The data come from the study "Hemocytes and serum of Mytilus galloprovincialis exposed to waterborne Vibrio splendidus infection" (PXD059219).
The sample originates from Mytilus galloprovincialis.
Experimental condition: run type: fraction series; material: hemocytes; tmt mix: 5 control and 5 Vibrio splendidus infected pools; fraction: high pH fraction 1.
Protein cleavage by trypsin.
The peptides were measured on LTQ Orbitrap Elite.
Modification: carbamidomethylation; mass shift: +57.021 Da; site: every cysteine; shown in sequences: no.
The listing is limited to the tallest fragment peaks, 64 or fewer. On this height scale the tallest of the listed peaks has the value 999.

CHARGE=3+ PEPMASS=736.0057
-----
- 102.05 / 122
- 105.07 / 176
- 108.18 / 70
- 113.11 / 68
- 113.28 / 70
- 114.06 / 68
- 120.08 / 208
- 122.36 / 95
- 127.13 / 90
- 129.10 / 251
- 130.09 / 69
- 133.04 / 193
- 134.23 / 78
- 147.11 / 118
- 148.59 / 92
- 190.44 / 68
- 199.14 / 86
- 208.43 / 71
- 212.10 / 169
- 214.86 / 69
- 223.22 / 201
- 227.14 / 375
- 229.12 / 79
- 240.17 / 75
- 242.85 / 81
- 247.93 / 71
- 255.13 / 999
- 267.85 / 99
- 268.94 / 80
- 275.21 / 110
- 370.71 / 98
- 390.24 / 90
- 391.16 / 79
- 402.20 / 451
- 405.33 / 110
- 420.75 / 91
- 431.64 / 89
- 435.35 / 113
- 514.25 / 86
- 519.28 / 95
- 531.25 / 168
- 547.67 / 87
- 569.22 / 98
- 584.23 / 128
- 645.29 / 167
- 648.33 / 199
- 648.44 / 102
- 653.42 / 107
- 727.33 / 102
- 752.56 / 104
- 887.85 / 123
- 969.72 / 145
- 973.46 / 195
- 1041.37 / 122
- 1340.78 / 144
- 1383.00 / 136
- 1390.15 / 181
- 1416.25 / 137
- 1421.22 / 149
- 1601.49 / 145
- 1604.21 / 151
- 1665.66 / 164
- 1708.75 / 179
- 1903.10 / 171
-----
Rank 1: [Delta:H(2)C(2)]-IDFENIDISCPNNEEDKK (probable, 90%)
Calculated monoisotopic mass: 2204.9896 Da
Cleavages seen: 10 of 17
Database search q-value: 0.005
Taxon: Mytilus galloprovincialis
Precursor neutral mass: 2204.995 Da
Peak identities: 147.11 [y1], 275.21 [y2], 390.24 [y3], 519.28 [y4], 648.33 [y5], 973.46 [y8], 255.13 [b2], 402.20 [b3], 531.25 [b4], 645.29 [b5], 129.10 [y1-H2O], 130.09 [y1-NH3], 227.14 [a2], 391.16 [int FEN], 584.23 [int PNNEE], 102.05 [immonium E], 120.08 [immonium F], 133.04 [immonium C(cam)]